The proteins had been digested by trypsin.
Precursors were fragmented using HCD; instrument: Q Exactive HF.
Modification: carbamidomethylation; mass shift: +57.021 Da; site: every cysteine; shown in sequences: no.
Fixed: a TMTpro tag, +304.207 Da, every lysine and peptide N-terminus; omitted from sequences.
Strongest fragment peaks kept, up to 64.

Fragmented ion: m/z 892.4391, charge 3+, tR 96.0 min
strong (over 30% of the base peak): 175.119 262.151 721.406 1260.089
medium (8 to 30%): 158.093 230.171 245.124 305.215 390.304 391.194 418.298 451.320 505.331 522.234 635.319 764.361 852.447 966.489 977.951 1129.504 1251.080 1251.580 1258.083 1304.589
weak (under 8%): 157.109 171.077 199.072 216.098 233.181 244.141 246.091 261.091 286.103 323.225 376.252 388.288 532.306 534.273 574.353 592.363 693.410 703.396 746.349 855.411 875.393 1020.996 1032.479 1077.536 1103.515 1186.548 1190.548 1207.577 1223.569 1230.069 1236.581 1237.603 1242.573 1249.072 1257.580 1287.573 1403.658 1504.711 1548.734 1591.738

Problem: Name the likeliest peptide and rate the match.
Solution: LSSEMNTSTVNSAREELMESR (99%)

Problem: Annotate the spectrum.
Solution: 262.151 = y2; 721.406 = b4; 175.119 = y1; 418.298 = b1; 635.319 = y5; 305.215 = cleaved tag; 158.093 = y1-NH3; 390.304 = a1; 977.951 = y17++; 1304.589 = y11-NH3; 852.447 = b5; 764.361 = y6; 1129.504 = y20++; 245.124 = y2-NH3; 505.331 = b2; 966.489 = b6; 522.234 = y4; 391.194 = y3; 1190.548 = y10-NH3; 1591.738 = y14-NH3; 592.363 = b3; 1020.996 = b16++; 244.141 = y2-H2O; 1032.479 = y8-NH3; 875.393 = y7-H2O; 1504.711 = y13-NH3; 216.098 = int NT; 1403.658 = y12-NH3; 1207.577 = y10; 1103.515 = y9-NH3; 703.396 = b4-H2O; 246.091 = int MN; 746.349 = y6-H2O; 1237.603 = b9-H2O; 1242.573 = b20-NH3++; 855.411 = y15++; 261.091 = int EM; 693.410 = a4; 157.109 = y1-H2O; 1077.536 = b17++; 574.353 = b3-H2O

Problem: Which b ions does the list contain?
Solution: b1, b2, b3, b4, b5, b6, b16 and b17.

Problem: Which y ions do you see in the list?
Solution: y1, y2, y3, y4, y5, y6, y10, y15, y17 and y20.